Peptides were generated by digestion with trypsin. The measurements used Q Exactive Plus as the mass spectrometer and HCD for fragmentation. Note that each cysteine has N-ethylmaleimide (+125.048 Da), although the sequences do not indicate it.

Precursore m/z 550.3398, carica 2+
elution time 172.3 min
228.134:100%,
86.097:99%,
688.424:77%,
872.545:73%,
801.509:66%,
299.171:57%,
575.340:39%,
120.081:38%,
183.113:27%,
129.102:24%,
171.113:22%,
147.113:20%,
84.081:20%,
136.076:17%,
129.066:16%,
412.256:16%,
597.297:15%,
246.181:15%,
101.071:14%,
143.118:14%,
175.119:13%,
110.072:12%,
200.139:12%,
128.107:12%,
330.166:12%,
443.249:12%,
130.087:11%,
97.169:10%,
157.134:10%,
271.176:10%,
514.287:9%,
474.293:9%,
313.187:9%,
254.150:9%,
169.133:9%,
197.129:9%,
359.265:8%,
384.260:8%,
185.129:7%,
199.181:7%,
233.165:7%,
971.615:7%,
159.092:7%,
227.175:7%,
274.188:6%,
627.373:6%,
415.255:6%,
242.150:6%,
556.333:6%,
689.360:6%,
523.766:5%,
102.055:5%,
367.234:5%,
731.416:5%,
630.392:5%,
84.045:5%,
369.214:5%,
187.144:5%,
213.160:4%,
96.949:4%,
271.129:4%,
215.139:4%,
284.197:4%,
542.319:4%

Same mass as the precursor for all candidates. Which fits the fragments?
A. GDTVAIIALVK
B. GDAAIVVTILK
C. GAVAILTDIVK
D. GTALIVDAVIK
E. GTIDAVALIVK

Option C, GAVAILTDIVK.

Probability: 0.99
Marked peaks: 84.081: imm(K-NH3) | 86.097: imm(L/I) | 101.071: a2 | 129.066: b2 | 129.102: y1-H2O | 130.087: y1-NH3 | 143.118: internal AV-CO | 147.113: y1 | 157.134: internal AI-CO | 171.113: internal AV | 185.129: internal AI | 187.144: internal LT-CO | 197.129: internal LT-H2O | 199.181: internal IL-CO | 200.139: a3 | 213.160: internal IV | 215.139: internal LT | 227.175: internal IL | 228.134: b3 | 242.150: internal AVA | 246.181: y2 | 271.176: a4 | 284.197: internal VAI | 299.171: b4 | 330.166: internal LTD | 359.265: y3 | 384.260: a5 | 412.256: b5 | 443.249: internal ILTD | 474.293: y4 | 575.340: y5 | 688.424: y6 | 801.509: y7 | 872.545: y8 | 971.615: y9